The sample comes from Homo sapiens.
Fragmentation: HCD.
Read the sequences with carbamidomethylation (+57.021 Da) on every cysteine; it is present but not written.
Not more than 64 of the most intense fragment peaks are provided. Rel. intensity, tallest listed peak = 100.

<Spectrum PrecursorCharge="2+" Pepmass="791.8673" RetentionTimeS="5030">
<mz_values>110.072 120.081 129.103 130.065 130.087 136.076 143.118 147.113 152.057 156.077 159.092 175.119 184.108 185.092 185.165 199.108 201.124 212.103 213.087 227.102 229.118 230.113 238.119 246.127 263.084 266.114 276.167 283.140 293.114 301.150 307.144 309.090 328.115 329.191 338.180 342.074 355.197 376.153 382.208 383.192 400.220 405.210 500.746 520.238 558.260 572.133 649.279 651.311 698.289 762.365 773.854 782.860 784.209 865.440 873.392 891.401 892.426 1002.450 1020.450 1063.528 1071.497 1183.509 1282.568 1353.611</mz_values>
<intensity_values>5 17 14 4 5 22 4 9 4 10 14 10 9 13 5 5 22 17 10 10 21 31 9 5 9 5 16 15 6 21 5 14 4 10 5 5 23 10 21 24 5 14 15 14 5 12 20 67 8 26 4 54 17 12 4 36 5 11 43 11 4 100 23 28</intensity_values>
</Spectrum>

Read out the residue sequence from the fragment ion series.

From precursor m/z 791.8673 and charge 2+, the neutral mass comes to 1581.720 Da.

The y ions, taken from the C-terminus, build up from water plus a proton (19.018):
y1 175.119: +156.101 = R
y2 276.167: +101.048 = T
y3 405.210: +129.043 = E
y4 520.238: +115.028 = D
y5 649.279: +129.041 = E
y6 762.365: +113.086 = L/I
y7 891.401: +129.036 = E
y8 1020.450: +129.049 = E
y9 1183.509: +163.059 = Y
y10 1282.568: +99.059 = V
y11 1353.611: +71.043 = A
The gap from the last y ion to the whole peptide (MH+) is 229.12, which corresponds to possibly Q + T (order not shown)

b series | from N-terminus | start H+ (1.007):
b2 230.113: +229.106 = possibly Q + T (order not shown)
b3 301.150: +71.037 = A
b4 400.220: +99.070 = V

The steps fix [229.106 Da]AVYEELEDETR, where a mass stands for residues that they leave open. L = Leu or Ile.

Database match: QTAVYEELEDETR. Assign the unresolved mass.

QT accounts for the 229.106 gap (calc. 229.106).
The peptide's calculated mass is 1581.716 Da.

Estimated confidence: very strong
Fragment ions: 136.076 (imm Y); 175.119 (y1); 212.103 (b2-H2O); 213.087 (b2-NH3); 230.113 (b2); 276.167 (y2); 283.140 (b3-H2O); 293.114 (internal YE); 301.150 (b3); 382.208 (b4-H2O); 383.192 (b4-NH3); 400.220 (b4); 405.210 (y3); 520.238 (y4); 649.279 (y5); 762.365 (y6); 782.860 (parent-H2O²⁺); 873.392 (y7-H2O); 891.401 (y7); 1020.450 (y8); 1183.509 (y9); 1282.568 (y10); 1353.611 (y11)